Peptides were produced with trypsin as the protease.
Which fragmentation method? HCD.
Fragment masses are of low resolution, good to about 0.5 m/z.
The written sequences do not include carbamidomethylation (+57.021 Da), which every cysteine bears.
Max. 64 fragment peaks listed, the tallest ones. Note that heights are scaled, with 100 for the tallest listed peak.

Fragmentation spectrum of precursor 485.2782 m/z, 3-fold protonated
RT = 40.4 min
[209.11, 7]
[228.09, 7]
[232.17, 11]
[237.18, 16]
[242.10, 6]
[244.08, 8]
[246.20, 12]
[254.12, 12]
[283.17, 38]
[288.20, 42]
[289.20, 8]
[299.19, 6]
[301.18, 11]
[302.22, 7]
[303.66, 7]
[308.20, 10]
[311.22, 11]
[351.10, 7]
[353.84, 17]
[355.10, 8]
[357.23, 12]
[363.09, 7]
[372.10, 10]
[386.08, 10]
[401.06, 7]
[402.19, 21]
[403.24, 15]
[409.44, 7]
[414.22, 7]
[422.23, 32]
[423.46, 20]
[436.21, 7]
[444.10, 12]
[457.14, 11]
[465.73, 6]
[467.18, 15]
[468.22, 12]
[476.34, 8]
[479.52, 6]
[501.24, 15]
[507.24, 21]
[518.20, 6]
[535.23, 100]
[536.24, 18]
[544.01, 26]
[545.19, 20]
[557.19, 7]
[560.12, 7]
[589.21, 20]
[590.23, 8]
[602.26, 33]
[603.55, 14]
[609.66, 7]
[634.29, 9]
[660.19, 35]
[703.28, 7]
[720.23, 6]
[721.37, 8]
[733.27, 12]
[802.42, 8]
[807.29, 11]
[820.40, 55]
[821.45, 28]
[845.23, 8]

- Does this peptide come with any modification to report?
  No, there is none to report.

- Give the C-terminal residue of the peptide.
  That is lysine (K).

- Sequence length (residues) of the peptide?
  The peptide has 14 residues.

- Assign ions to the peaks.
  a2 at 209.11, y2-H2O at 228.09, b2 at 237.18, y2 at 246.20, b3 at 308.20, y4 at 402.19, b4 at 422.23, y5 at 501.24, b5 at 535.23, b5 M+1 at 536.24, y6 at 602.26, b6 at 634.29, b7 at 721.37, y7 at 733.27, y8-H2O at 802.42, y8 at 820.40, y8 M+1 at 821.45

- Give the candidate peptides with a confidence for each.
  1) VHANIVSMTVGVVK (almost certain, 99%)